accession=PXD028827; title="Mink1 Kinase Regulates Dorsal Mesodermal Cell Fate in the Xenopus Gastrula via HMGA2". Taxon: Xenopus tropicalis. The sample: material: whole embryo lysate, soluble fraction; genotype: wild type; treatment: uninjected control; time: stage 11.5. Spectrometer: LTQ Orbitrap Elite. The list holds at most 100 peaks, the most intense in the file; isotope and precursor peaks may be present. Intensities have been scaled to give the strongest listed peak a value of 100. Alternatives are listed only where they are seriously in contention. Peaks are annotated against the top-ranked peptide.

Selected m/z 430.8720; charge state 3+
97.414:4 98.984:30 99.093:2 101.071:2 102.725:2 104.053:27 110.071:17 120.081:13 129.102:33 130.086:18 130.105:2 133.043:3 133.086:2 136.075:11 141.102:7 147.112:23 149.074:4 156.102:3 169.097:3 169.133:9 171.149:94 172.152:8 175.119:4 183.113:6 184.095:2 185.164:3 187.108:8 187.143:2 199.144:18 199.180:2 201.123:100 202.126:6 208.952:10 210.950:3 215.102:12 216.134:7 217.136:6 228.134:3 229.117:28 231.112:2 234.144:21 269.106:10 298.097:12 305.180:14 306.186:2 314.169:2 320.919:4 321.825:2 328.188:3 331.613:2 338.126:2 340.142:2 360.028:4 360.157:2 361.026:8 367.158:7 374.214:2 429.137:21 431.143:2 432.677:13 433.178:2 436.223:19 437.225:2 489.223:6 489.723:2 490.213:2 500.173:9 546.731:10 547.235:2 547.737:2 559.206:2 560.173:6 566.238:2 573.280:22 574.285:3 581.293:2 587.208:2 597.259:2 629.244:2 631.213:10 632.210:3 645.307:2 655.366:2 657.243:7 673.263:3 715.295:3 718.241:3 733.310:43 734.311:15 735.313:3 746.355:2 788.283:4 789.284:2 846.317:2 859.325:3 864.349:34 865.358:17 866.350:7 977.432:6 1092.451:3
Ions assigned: y1 +K = 147.11, y2 +S = 234.14, y3 +A = 305.18, y4 +M = 436.22, y5 +H = 573.28, y6 +C[Carbamidomethyl] = 733.31, y6(2+) = 367.16, y7 +M = 864.35, y7(2+) = 432.68, y8 +L = 977.43, y8(2+) = 489.22, y9 +D = 1092.45, y9(2+) = 546.73, b2 +VV = 199.14, b3 +D = 314.17, y1-H2O = 129.10, y1-NH3 = 130.09, y2-H2O = 216.13, y6-H2O = 715.30, a2 = 171.15, int(VD-CO) = 187.11, int(DL-CO) = 201.12, int(VD) = 215.10, int(DL) = 229.12, int(HM) = 269.11, int(C[Carbamidomethyl]H) = 298.10, int(VDL) = 328.19, int(HMA) = 340.14, int(DLM) = 360.16, int(MC[Carbamidomethyl]H) = 429.14, int(C[Carbamidomethyl]HMA) = 500.17, int(MC[Carbamidomethyl]HM) = 560.17, immonium M = 104.05, immonium H = 110.07, immonium C(cam) = 133.04, y1-H2O+i = 130.11, a2+i = 172.15, int(DL-CO)+i = 202.13, y3+i = 306.19, y7(2+)+i = 433.18, y4+i = 437.23, y8(2+)+i = 489.72, y9(2+)+i = 547.24, y9(2+)+2i = 547.74, y5+i = 574.29, y6+i = 734.31, y6+2i = 735.31, y7+i = 865.36, y7+2i = 866.35
Candidates, best first: {"VVDLMC[Carbamidomethyl]HMASK": "very strong, 99%"}
PTMs: carbamidomethylation on C6 | Theoretical neutral mass: 1289.5930 Da | Bond coverage: 9 of 10 | Precursor neutral mass: 1289.594 Da | Residues the ladder does not order: none